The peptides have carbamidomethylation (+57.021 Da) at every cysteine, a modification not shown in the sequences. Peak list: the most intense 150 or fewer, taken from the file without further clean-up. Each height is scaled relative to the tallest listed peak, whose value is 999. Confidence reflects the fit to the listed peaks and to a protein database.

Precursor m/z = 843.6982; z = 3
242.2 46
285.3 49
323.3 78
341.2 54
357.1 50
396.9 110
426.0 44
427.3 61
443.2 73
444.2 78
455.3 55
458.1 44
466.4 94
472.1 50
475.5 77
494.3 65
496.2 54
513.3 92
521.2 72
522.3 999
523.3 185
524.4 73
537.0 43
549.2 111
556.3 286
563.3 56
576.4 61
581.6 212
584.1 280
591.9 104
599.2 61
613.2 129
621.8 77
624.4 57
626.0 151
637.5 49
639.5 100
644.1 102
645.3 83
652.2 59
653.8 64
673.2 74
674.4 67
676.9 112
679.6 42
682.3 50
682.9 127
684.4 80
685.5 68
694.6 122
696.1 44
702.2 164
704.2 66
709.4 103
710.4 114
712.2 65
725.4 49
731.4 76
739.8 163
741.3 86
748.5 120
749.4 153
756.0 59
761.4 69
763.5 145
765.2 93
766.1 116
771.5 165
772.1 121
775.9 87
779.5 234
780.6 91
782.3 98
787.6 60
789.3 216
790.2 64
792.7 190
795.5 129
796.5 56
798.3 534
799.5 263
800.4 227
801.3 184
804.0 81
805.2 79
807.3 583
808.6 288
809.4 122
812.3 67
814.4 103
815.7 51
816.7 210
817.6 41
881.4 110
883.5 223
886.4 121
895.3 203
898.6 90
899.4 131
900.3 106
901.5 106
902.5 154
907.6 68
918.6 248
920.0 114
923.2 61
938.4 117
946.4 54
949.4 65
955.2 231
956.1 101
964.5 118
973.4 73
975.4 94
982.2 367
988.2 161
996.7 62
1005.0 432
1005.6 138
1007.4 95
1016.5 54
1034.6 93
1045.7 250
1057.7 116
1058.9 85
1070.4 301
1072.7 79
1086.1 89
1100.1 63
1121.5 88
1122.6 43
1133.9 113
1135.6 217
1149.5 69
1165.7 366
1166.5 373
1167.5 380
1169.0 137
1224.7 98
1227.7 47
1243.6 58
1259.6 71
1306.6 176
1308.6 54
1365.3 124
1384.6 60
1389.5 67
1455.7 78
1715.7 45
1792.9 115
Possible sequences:
1. KAPGSDPFMSSGQGPNGGM[+31.9898]GDPYSR: 0.80
Precursor neutral mass: 2528.073 Da
Explained peaks:
mz,ion
466.4,b9++
522.3,y4+
523.3,y4+ isotope
556.3,b6+
591.9,y11++
684.4,y13++
782.3,b8-H2O+
808.6,b17++
918.6,b19++
1165.7,y23++
1169.0,b24-H2O++

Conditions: Source organism: Mus musculus. Recorded for this sample: strain: E14; material: embryonic stem cells; extract: formaldehyde cross-linked FLAG affinity purification eluate, all gel bands. Enzymatic digestion was performed using trypsin. Fragment spectra were generated by CID and measured on LTQ Orbitrap Velos. Fragments were measured at unit resolution, so match them within 0.5 m/z.